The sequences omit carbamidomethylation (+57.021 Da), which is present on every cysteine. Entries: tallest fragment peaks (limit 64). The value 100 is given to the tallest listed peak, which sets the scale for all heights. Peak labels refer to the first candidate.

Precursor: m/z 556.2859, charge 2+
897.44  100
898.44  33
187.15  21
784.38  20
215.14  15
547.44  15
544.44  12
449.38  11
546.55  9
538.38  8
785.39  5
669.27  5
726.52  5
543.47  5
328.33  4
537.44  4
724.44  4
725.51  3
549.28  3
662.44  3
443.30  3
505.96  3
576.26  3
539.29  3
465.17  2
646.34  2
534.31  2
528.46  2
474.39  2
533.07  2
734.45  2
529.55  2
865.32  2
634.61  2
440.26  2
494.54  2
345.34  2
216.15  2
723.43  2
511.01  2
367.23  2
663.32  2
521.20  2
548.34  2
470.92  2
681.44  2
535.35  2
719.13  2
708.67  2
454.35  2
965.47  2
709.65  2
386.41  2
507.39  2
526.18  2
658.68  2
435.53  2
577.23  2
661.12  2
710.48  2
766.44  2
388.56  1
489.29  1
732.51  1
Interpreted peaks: 187.15 -> a2 | 215.14 -> b2 | 328.33 -> b3 | 443.30 -> b4 | 449.38 -> y8 2+ | 505.96 -> y9 2+ | 547.44 -> parent-H2O 2+ | 669.27 -> y6 | 784.38 -> y7 | 897.44 -> y8 | 898.44 -> y8 isotope
Call: TIIDNTSGYK
Probability correct: 99%
Bonds covered: 4 of 9; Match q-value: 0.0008; Precursor neutral mass: 1110.557 Da

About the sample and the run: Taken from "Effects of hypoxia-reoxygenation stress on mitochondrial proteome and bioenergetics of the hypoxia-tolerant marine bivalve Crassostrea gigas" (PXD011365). Organism: Magallana gigas. Sample conditions: material: gill mitochondria; extract: phosphoprotein-enriched mitochondrial proteins. Peptides were generated by digestion with trypsin. The fragment scans are low resolution (about ±0.5 m/z).